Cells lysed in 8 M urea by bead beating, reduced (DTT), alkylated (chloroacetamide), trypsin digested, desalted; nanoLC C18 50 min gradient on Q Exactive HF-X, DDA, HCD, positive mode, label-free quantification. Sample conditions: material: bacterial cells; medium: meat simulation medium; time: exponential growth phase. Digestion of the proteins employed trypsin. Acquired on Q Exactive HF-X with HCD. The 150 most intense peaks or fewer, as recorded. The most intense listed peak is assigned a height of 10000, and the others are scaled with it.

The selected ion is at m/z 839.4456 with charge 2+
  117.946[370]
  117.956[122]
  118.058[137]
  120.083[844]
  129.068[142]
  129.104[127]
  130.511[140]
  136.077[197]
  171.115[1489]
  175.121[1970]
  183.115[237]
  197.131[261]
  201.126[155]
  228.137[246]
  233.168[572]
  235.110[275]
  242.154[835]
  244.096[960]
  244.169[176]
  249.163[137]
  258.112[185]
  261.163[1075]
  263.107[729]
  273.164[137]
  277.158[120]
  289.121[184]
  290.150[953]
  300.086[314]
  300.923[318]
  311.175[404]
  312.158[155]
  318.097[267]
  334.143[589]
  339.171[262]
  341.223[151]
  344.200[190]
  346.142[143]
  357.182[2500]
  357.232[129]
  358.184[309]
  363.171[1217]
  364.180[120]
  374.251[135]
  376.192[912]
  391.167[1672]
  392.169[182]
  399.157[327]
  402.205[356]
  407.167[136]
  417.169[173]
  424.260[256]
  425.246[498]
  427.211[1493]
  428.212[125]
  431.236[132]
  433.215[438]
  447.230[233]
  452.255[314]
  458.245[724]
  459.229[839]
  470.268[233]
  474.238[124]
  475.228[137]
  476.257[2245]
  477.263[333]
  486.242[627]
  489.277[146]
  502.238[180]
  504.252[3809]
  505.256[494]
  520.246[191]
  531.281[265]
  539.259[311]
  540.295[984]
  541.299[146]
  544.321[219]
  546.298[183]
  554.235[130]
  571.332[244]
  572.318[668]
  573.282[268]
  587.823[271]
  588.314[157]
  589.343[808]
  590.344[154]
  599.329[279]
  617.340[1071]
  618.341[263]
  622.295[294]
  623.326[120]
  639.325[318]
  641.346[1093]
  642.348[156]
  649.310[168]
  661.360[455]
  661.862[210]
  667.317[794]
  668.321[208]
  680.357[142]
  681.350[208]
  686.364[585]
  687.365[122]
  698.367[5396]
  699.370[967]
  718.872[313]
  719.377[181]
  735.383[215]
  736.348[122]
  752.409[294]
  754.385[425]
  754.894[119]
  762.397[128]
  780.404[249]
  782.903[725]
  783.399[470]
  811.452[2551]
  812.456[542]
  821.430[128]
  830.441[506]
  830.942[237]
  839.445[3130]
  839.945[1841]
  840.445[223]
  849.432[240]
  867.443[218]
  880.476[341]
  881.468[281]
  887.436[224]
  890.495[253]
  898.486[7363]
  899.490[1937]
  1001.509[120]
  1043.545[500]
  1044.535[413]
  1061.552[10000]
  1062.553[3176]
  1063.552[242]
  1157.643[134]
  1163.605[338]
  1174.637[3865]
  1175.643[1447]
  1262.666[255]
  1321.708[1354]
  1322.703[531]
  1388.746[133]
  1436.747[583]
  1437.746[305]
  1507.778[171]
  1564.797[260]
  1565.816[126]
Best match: IGADFLYSLGTLHDR, probability 99%
PTMs: none
Formula: C76H116N20O23
Theoretical neutral mass: 1676.8522 Da
Error: +14.5 ppm
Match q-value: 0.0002
Organism: Brochothrix thermosphacta
Residues whose order the peaks leave open: none
Interpreted peaks: 120.083 (imm F); 129.068 (internal GA); 136.077 (imm Y); 171.115 (b2); 175.121 (y1); 183.115 (internal SL-H2O); 201.126 (internal SL); 233.168 (internal FL-CO); 235.110 (internal DF-CO); 242.154 (b3); 244.096 (internal GAD); 249.163 (internal LY-CO); 261.163 (internal FL); 263.107 (internal DF); 277.158 (internal LY); 290.150 (y2); 334.143 (internal ADF); 339.171 (b4-H2O); 357.182 (b4); 358.184 (b4 13C); 376.192 (internal DFL); 391.167 (internal GADF); 392.169 (internal GADF 13C); 427.211 (y3); 428.212 (y3 13C); 447.230 (internal ADFL); 476.257 (a5); 477.263 (a5 13C); 486.242 (b5-H2O); 504.252 (b5); 505.256 (b5 13C); 531.281 (y9 2+); 539.259 (internal DFLY); 540.295 (y4); 541.299 (y4 13C); 587.823 (y10 2+); 589.343 (a6); 590.344 (a6 13C); 599.329 (b6-H2O); 617.340 (b6); 618.341 (b6 13C); 641.346 (y5); 642.348 (y5 13C); 661.360 (y11 2+); 661.862 (y11 2+ 13C); 680.357 (y6-H2O); 698.367 (y6); 699.370 (y6 13C); 718.872 (y12 2+); 719.377 (y12 2+ 13C); 752.409 (a7); 754.385 (y13 2+); 762.397 (b7-H2O); 780.404 (b7); 782.903 (y14 2+); 783.399 (y14 2+ 13C); 811.452 (y7); 812.456 (y7 13C); 830.441 (p-H2O 2+); 830.942 (p-H2O 2+ 13C); 839.445 (p 2+); 839.945 (p 2+ 13C); 840.445 (p 2+ 13C2); 849.432 (b8-H2O); 867.443 (b8); 880.476 (y8-H2O); 881.468 (y8-NH3); 898.486 (y8); 899.490 (y8 13C); 1043.545 (y9-H2O); 1044.535 (y9-NH3); 1061.552 (y9); 1062.553 (y9 13C); 1063.552 (y9 13C2); 1174.637 (y10); 1175.643 (y10 13C); 1321.708 (y11); 1322.703 (y11 13C); 1388.746 (b13); 1436.747 (y12); 1437.746 (y12 13C); 1507.778 (y13); 1564.797 (y14)
Apparently also in the isolation window: DDSVVTGDPMSIAFPK/2 at m/z 839.91, with 244.169 (y2); 318.097 (b3); 417.169 (b4); 890.495 (y8); 1262.666 (y12)